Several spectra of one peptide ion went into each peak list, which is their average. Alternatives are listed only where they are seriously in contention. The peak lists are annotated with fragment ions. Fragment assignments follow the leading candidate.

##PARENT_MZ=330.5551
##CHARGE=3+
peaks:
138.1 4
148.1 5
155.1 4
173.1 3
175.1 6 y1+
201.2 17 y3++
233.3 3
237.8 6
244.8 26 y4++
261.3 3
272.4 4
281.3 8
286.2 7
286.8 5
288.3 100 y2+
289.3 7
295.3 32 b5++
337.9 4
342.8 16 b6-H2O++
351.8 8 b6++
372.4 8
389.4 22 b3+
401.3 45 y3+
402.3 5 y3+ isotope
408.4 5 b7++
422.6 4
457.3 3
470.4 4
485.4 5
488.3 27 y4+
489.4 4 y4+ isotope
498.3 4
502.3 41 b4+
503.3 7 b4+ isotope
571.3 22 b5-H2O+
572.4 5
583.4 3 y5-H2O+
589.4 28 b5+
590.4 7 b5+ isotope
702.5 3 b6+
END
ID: KLFLSILR
Chance of being right: 99%
Modifications: none
Theoretical neutral mass: 988.6433 Da
Share of listed intensity explained: 82%
Backbone bonds with an ion: 5 of 7
Residues whose order the peaks leave open: K1-F3

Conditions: Sampled organism(s): Escherichia coli. Fragmentation mode: CID. Fragment m/z values are accurate only to about 0.5.